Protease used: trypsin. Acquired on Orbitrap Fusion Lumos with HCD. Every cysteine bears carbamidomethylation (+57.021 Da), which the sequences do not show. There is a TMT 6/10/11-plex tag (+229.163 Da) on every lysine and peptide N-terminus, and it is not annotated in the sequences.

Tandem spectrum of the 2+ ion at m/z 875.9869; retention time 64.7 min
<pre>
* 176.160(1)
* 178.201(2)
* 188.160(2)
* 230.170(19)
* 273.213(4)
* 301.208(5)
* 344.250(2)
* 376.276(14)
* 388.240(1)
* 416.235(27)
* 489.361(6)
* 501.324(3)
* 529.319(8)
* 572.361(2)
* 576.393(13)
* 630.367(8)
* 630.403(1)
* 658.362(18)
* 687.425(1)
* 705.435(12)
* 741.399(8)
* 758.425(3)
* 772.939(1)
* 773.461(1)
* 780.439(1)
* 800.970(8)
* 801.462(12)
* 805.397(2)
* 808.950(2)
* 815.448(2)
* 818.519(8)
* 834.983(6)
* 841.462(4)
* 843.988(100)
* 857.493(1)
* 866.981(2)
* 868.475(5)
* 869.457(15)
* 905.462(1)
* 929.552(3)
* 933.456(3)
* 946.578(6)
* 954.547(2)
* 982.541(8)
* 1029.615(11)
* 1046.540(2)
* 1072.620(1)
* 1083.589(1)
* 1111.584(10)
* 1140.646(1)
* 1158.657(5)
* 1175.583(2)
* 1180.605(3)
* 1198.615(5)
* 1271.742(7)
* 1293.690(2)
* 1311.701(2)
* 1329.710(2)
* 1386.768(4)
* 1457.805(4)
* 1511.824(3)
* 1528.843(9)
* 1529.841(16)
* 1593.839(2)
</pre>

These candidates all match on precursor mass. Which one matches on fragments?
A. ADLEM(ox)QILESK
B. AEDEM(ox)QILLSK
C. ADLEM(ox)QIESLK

C
Counting the matched b and y ions gives 11 for A, 4 for B and 14 for C.

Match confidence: 99%
Ions assigned:
843.988	prec-CH4SO^2
416.235	b2
230.170	tag ion
658.362	b4
869.457	b6-CH4SO
376.276	y1
576.393	y3
705.435	y4
1029.615	y7-CH4SO
1111.584	b8-CH4SO
529.319	b3
982.541	b7-CH4SO
741.399	b5-CH4SO
818.519	y5
630.367	a4
1271.742	y9-CH4SO
489.361	y2
946.578	y6
1158.657	y8-CH4SO
1198.615	b9-CH4SO
301.208	b1
273.213	a1
1386.768	y10-CH4SO
933.456	b6
501.324	a3
929.552	y6-NH3
1311.701	b10-CH4SO
866.981	prec-H2O^2
1175.583	b8
805.397	b5
1046.540	b7
687.425	y4-H2O
388.240	a2
905.462	a6